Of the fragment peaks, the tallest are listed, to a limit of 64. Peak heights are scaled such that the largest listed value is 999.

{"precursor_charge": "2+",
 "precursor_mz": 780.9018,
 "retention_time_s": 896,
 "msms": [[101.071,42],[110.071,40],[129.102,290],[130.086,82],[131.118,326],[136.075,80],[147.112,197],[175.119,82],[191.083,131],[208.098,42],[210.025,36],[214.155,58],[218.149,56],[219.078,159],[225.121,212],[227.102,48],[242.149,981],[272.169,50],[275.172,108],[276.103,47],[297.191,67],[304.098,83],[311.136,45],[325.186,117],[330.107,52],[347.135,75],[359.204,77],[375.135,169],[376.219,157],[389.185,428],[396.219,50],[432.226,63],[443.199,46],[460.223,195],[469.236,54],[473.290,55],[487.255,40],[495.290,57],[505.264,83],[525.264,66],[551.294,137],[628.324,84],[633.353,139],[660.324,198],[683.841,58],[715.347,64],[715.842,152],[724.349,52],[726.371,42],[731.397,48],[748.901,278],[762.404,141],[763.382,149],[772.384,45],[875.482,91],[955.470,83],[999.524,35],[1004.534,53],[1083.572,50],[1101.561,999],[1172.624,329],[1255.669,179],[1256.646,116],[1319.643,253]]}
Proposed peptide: LQM(+15.99)APELEKETGAK [0.99]
Theoretical neutral mass: 1559.7865 Da; Share of listed intensity explained: 74%; Backbone bonds with an ion: 13 of 13; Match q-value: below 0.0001; Precursor neutral mass: 1559.789 Da; Stretches of unproven order: none
Peak identities: y10 at 1101.561, b2 at 242.149, b3 at 389.185, y11 at 1172.624, y1-H2O at 129.102, precursor-CH4SO(2+) at 748.901, y12 at 1319.643, b2-NH3 at 225.121, y12(2+) at 660.324, y1 at 147.112, b4 at 460.223, int. M(+15.99)A at 219.078, y4 at 376.219, y13-NH3(2+) at 715.842, y7 at 762.404, y6 at 633.353, y10(2+) at 551.294, int. M(+15.99)A-CO at 191.083, b3-CH4SO at 325.186, y3 at 275.172, y8 at 875.482, y5 at 505.264, y1-NH3 at 130.086, y13-H2O(2+) at 715.347, a4 at 432.226, a2 at 214.155, y2 at 218.149, y9 at 1004.534, y13(2+) at 724.349, y10-H2O at 1083.572, int. PE at 227.102, int. QM(+15.99) at 276.103, b4-NH3 at 443.199, precursor-NH3(2+) at 772.384, imm(Q) at 101.071, int. PELEKE at 726.371, y5-H2O at 487.255

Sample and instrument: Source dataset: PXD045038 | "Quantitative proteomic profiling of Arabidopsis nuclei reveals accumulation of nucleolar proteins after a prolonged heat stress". The sample was taken from Arabidopsis thaliana. The digestion used trypsin. Tandem mass spectra were obtained on Q Exactive Plus.